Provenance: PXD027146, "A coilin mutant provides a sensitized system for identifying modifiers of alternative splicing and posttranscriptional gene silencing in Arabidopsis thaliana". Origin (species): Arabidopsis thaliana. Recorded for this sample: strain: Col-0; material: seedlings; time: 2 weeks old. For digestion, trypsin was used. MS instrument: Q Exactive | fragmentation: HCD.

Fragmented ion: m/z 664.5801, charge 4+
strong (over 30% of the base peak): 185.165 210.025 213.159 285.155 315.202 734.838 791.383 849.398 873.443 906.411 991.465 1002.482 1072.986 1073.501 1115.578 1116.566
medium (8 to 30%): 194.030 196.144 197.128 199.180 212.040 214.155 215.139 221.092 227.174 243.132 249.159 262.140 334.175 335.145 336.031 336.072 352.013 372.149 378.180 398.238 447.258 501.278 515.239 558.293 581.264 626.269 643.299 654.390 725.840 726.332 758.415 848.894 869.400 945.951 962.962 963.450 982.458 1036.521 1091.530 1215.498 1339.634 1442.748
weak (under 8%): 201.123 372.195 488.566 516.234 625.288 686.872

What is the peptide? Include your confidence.
GVQLLYGLDDLPRPSQMEQHC[+57.0215]AK, 99%

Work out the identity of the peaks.
mz,ion
378.180,y3
515.239,y4
643.299,y5
734.838,y12++
791.383,y13++
848.894,y14++
906.411,y15++
962.962,y16++
991.465,y17++
1072.986,y18++
285.155,b3
398.238,b4
201.123,y2-NH3
626.269,y5-NH3
725.840,y12-H2O++
726.332,y12-NH3++
982.458,y17-H2O++
334.175,LYG internal
447.258,LLYG internal
849.398,y14++ 13C